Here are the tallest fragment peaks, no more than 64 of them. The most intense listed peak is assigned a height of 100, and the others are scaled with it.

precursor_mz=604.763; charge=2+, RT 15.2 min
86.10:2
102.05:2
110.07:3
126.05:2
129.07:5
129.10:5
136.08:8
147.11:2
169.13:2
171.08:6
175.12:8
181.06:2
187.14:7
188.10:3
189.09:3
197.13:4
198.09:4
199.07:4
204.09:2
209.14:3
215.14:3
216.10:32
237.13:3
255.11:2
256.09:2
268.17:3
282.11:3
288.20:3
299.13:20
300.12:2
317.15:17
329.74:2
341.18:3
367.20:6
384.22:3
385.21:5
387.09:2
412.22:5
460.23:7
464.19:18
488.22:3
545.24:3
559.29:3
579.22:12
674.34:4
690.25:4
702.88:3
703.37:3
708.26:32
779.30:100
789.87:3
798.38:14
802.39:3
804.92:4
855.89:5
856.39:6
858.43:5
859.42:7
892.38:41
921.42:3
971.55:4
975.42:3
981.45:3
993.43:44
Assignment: TNTLAEDC(cam)ER (almost certain)
Chemical formula: C46H77N15O21S; Bonds covered: 7 of 9; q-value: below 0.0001; Source protein: K Homology domain-containing protein (TGME49_209210, S8FEY2); Neutral mass: 1207.511 Da; Order not shown by the fragments: T1-N2, C8-E9
Fragment annotation:
| m/z | ion |
|---|---|
| 175.12 | y1 |
| 464.19 | y3 |
| 579.22 | y4 |
| 708.26 | y5 |
| 779.30 | y6 |
| 892.38 | y7 |
| 993.43 | y8 |
| 216.10 | b2 |
| 317.15 | b3 |
| 690.25 | y5-H2O |
| 975.42 | y8-H2O |
| 488.22 | y8-H2O 2+ |
| 545.24 | y9-H2O 2+ |
| 198.09 | b2-H2O |
| 199.07 | b2-NH3 |
| 299.13 | b3-H2O |
| 300.12 | b3-NH3 |
| 412.22 | b4-H2O |
| 188.10 | a2 |
| 187.14 | TL-CO internal |
| 197.13 | TL-H2O internal |
| 215.14 | TL internal |
| 86.10 | imm(L/I) |
| 102.05 | imm(E) |

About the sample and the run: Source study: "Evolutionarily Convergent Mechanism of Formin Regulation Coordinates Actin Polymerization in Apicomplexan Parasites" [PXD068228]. The sample was obtained from Toxoplasma gondii ME49. The peptides come from proteins digested with trypsin. MS/MS acquired on Orbitrap Eclipse.